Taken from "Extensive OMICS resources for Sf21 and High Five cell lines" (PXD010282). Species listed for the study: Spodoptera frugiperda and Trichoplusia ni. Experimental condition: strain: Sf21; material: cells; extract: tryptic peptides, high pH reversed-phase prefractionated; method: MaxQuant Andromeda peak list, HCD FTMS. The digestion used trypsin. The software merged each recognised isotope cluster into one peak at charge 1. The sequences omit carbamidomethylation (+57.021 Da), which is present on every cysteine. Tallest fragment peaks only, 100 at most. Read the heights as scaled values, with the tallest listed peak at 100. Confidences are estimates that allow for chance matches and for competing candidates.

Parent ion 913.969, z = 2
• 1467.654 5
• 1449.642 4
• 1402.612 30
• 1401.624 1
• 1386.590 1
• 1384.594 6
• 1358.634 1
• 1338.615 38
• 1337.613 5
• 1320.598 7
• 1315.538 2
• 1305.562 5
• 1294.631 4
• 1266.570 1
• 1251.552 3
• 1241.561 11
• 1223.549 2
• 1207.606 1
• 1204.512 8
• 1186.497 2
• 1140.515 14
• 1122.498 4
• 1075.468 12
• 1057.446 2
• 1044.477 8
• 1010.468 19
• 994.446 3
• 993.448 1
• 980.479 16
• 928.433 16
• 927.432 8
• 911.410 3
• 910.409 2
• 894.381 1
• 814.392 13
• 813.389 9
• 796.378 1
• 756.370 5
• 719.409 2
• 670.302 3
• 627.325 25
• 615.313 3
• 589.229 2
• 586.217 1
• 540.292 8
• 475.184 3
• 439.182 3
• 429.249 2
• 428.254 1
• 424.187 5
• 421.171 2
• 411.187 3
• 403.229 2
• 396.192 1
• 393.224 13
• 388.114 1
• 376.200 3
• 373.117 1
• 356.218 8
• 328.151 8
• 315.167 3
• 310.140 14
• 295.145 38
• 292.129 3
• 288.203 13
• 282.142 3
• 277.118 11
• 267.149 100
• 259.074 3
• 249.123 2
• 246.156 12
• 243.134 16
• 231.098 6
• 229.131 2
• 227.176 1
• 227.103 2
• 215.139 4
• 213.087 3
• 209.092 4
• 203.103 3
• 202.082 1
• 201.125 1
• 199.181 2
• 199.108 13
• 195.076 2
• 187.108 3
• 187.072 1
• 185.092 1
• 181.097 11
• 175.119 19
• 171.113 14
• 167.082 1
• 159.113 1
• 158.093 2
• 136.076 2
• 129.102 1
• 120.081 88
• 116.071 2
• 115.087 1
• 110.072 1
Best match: IELLSNLPANM(+15.99)PDDLR
Est. probability: 0.90
Modifications: oxidation on M11
Formula: C78H131N21O27S
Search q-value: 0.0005
From protein: ATP-dependent helicase brm (LOC118262304, A0A2H1W267)
Residues: 521-536
Organism: Spodoptera frugiperda
Order not shown by the fragments: I1-E2, S5-L7, P8-M11, P12-D13
Explained peaks:
y_1-17: 158.093
y_1: 175.119
a_2: 215.139
b_2: 243.134
y_2: 288.203
b_3: 356.218
y_3: 403.229
y_5: 615.313
y_9-64: 980.479
y_9: 1044.477
y_11-64: 1207.606
y_12-64: 1294.631
y_12: 1358.634